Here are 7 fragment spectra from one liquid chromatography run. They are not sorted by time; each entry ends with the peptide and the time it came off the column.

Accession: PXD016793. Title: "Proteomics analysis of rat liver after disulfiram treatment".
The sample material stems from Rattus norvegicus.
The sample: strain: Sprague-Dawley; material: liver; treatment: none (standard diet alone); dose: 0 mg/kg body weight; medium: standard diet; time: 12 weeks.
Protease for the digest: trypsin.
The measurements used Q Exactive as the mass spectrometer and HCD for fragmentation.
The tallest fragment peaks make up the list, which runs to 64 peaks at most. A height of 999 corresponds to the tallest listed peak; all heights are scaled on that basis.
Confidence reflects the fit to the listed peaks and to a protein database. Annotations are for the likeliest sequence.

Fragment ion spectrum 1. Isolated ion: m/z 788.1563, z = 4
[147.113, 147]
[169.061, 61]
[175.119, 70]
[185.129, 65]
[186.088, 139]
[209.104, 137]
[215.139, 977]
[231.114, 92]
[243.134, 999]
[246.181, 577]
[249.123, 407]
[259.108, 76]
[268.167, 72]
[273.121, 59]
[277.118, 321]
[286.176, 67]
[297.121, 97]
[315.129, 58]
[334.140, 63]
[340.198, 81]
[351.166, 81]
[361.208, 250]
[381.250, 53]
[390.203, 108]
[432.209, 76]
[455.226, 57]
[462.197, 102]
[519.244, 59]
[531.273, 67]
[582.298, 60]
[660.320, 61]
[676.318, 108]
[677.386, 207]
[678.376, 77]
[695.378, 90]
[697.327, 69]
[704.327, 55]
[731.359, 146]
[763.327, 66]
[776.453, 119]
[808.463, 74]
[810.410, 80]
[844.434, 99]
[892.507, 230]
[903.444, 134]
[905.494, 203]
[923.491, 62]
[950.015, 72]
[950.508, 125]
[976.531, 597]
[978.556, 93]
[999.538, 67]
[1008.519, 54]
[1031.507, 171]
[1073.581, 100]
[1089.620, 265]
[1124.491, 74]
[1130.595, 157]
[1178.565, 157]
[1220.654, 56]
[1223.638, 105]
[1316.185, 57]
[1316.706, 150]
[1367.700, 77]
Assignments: {"y1": 147.113, "int. IA": 185.129, "int. GQ": 186.088, "a2": 215.139, "b2": 243.134, "y2": 246.181, "int. EF-CO": 249.123, "int. EF-H2O": 259.108, "int. GQS": 273.121, "int. EF": 277.118, "int. EGQ-H2O": 297.121, "int. EGQ": 315.129, "int. FEG": 334.140, "int. PNK": 340.198, "y3": 361.208, "b3": 390.203, "int. STKD": 432.209, "int. DPNK": 455.226, "int. FEGQ": 462.197, "b4": 519.244, "int. PNKQN": 582.298, "y6": 677.386, "b6": 704.327, "y7": 776.453, "y16^2+": 892.507, "y8": 905.494, "y17^2+": 950.015, "y9": 976.531, "y18^2+": 999.538, "y10": 1089.620, "y20^2+": 1130.595, "b21-H2O^2+": 1178.565, "y22^2+": 1223.638, "y24^2+": 1316.185}
Plausible peptides:
  IEFEGQSVDFVDPNKQNLIAEVSTKDVK (99%)
Elution time: 122.0 minutes

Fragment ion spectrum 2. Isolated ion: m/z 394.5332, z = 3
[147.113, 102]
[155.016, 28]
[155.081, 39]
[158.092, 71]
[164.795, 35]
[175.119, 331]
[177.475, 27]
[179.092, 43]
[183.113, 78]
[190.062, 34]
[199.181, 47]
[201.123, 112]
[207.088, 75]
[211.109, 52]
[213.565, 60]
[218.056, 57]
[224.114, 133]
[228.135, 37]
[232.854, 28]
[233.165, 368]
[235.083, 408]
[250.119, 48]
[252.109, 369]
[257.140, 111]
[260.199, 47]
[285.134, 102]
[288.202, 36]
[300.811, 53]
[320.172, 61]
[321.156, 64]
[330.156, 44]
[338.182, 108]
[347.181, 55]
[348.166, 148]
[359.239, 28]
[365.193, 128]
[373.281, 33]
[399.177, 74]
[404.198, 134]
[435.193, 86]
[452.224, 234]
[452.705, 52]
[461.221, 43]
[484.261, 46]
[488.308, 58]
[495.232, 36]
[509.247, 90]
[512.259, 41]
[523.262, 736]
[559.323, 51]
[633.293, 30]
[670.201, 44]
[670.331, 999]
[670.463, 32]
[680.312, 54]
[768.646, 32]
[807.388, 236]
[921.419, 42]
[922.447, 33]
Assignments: {"y1-NH3": 158.092, "y1": 175.119, "int. NH-CO": 224.114, "int. LN": 228.135, "a2": 233.165, "int. NH": 252.109, "int. HF-CO": 257.140, "int. HF": 285.134, "y2-H2O": 320.172, "y2-NH3": 321.156, "y2": 338.182, "int. LNH": 365.193, "int. NHF": 399.177, "y6^2+": 404.198, "y3": 452.224, "y7-NH3^2+": 452.705, "y7^2+": 461.221, "b4-NH3": 495.232, "y8-NH3^2+": 509.247, "b4": 512.259, "y4": 523.262, "y5": 670.331, "y6": 807.388}
Plausible peptides:
  FLNHFANYR (99%)
Elution time: 65.8 minutes

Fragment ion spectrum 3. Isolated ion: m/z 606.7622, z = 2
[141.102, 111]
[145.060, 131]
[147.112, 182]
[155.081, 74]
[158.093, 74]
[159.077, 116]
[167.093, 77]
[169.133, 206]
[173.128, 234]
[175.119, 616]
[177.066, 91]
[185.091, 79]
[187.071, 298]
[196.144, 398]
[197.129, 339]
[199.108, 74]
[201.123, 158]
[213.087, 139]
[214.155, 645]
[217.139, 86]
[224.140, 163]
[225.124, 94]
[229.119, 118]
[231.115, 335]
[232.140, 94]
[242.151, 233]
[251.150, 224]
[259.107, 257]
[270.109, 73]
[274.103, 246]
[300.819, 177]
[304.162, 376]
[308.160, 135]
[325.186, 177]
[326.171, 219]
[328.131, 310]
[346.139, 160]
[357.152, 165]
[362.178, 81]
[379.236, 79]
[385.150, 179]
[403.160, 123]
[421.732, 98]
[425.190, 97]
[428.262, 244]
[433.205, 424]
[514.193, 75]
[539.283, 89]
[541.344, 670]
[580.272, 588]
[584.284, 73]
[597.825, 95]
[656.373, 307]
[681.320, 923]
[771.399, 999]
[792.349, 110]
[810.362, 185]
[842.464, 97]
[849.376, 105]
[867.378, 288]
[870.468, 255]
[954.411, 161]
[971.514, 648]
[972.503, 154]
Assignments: {"y1-NH3": 158.093, "y1": 175.119, "a2": 231.115, "b2": 259.107, "int. SGE": 274.103, "y2": 304.162, "b3-H2O": 328.131, "b3": 346.139, "b4-H2O": 385.150, "b4": 403.160, "y7-H2O^2+": 425.190, "y3": 433.205, "b5-H2O": 514.193, "y4": 580.272, "y5": 681.320, "y6-H2O": 792.349, "y6": 810.362, "y7-H2O": 849.376, "y7": 867.378, "y8": 954.411}
Plausible peptides:
  (pyro)-QFSGETFEER (99%)
Elution time: 87.9 minutes

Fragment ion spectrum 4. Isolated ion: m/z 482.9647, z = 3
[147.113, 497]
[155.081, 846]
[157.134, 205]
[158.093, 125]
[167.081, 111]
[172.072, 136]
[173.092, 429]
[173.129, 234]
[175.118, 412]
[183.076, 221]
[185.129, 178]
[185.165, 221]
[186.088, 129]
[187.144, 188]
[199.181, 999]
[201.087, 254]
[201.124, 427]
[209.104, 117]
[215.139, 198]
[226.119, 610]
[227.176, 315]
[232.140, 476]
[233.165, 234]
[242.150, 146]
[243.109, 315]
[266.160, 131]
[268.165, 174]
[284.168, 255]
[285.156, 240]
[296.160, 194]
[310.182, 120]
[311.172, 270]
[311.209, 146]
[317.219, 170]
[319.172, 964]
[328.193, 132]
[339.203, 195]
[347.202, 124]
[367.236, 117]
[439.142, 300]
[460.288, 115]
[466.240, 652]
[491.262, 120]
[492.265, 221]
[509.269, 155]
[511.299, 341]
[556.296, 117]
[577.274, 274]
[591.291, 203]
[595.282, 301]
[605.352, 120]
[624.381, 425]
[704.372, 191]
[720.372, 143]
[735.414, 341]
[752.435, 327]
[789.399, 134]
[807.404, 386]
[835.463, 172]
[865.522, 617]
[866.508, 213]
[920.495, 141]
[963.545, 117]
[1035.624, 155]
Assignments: {"y1": 147.113, "a2": 199.181, "b2": 227.176, "int. ANG": 243.109, "int. NGL": 285.156, "y3": 317.219, "y5": 511.299, "y6": 624.381, "y7-NH3": 735.414, "y7": 752.435, "y8": 865.522, "y10": 1035.624}
Plausible peptides:
  ILANGLLQLGHGLK (99%)
Elution time: 110.6 minutes

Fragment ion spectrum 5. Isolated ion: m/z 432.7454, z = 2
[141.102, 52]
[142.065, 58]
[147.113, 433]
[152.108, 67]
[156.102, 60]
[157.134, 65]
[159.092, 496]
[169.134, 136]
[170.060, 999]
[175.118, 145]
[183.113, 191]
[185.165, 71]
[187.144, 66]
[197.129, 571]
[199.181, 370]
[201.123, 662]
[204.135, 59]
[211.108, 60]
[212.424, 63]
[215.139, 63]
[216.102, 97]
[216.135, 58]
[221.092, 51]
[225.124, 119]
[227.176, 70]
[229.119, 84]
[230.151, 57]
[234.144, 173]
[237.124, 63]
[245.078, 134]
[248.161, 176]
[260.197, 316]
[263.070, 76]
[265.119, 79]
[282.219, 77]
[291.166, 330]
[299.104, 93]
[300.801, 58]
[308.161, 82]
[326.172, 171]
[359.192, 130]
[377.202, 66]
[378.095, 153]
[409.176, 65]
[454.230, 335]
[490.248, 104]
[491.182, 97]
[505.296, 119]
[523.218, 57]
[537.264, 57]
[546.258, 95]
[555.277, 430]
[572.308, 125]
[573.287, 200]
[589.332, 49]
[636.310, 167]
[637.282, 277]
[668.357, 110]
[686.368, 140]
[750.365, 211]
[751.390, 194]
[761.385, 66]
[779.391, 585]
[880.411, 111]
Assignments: {"y1": 147.113, "b2-H2O": 183.113, "b2": 201.123, "y2": 204.135, "y3": 291.166, "y4": 454.230}
Plausible peptides:
  LSPIYSGK (99%)
Elution time: 57.6 minutes

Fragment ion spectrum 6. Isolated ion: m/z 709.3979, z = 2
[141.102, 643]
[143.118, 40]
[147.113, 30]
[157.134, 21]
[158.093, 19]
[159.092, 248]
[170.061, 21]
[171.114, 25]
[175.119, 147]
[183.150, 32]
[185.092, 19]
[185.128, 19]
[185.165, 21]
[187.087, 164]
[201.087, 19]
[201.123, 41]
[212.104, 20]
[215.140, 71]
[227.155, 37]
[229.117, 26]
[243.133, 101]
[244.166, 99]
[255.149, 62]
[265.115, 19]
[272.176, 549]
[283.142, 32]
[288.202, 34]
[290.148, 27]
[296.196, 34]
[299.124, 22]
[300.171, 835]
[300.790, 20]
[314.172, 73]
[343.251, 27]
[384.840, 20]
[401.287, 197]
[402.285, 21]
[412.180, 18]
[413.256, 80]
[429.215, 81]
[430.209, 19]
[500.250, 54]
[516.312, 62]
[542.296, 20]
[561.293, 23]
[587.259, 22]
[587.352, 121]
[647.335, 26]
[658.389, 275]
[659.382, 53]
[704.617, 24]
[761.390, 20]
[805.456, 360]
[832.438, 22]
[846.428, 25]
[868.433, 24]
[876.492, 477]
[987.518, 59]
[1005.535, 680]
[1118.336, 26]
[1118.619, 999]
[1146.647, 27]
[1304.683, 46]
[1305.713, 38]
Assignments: {"y1-NH3": 158.093, "imm(W)": 159.092, "y1": 175.119, "int. EA": 201.087, "int. DL-CO": 201.123, "int. LE-CO": 215.140, "int. DL": 229.117, "int. LE": 243.133, "a2": 272.176, "y2": 288.202, "int. AFA": 290.148, "b2": 300.171, "int. LEA": 314.172, "y3": 401.287, "b3": 413.256, "int. WLE": 429.215, "int. WLEA": 500.250, "y4": 516.312, "b4": 542.296, "y5": 587.352, "y6": 658.389, "y7": 805.456, "y8": 876.492, "y9-H2O": 987.518, "y9": 1005.535, "y10": 1118.619, "y11": 1304.683}
Plausible peptides:
  IWLEAFAADLLR (99%)
Elution time: 136.0 minutes

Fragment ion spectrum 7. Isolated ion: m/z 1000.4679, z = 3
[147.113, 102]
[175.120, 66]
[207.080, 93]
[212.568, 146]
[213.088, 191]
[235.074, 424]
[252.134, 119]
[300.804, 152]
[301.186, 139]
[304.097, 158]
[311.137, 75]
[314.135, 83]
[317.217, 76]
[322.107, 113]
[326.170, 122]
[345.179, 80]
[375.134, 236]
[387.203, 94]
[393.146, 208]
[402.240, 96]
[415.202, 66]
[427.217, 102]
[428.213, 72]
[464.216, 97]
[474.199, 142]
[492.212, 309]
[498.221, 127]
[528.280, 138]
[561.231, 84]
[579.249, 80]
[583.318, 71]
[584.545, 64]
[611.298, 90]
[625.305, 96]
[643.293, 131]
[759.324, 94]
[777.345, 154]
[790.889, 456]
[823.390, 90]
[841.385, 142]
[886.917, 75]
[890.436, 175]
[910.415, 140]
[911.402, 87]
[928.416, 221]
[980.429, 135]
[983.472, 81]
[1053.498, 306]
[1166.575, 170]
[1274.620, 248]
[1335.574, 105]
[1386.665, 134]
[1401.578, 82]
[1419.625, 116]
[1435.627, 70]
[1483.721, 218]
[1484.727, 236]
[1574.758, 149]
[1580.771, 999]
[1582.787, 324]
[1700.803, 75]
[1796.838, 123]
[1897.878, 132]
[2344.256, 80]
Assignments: {"y1": 147.113, "a2": 207.080, "int. PD": 213.088, "b2": 235.074, "int. PPG": 252.134, "b3-H2O": 304.097, "int. TPD": 314.135, "y3": 317.217, "b3": 322.107, "int. PDI": 326.170, "int. SSAV": 345.179, "b4-H2O": 375.134, "b4": 393.146, "int. TPDI": 427.217, "b5-CH4SO": 428.213, "a5": 464.216, "b5-H2O": 474.199, "b5": 492.212, "int. PPGYI": 528.280, "b6-H2O": 561.231, "b6": 579.249, "int. PDITSE": 643.293, "b8-H2O": 759.324, "b8": 777.345, "y14^2+": 790.889, "y8": 890.436, "y9": 1053.498, "y10": 1166.575, "y12": 1386.665, "b14": 1419.625, "y13": 1483.721, "y13 isotope": 1484.727, "y14": 1580.771, "y16": 1796.838, "y17": 1897.878}
Plausible peptides:
  M(ox)SSAVSPTPDITSEPPGYIYSSDFHAVK (99%)
Elution time: 109.5 minutes